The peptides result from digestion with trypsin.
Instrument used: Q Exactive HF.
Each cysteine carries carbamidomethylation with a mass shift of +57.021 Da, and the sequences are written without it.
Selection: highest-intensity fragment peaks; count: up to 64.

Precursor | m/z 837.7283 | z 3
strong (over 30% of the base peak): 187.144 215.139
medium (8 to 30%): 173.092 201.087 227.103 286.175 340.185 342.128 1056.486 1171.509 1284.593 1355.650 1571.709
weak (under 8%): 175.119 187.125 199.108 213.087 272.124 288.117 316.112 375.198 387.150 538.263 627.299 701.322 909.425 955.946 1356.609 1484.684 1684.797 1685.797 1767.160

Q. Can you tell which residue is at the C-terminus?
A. R, that is, arginine.

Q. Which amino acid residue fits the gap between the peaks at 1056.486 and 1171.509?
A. They sit 115.023 apart, and that matches aspartate (D) (residue mass 115.027).

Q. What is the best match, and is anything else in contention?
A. TIAEADPEISEAIDFAHYYAER 99%

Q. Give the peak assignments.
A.
ion	m/z
y1	175.119
y3	375.198
y4	538.263
y5	701.322
y7	909.425
y8	1056.486
y9	1171.509
y10	1284.593
y11	1355.650
y12	1484.684
y13	1571.709
y14	1684.797
y16++	955.946
b2	215.139
b3	286.175
a2	187.144
internal AE-CO	173.092
internal PE-CO	199.108
internal AE	201.087
internal DP	213.087
internal PE	227.103
internal AEA	272.124
internal SEA	288.117
internal EAD	316.112
internal PEI	340.185
internal DPE	342.128
internal AEAD	387.150
internal PEISEA	627.299
y14 isotope	1685.797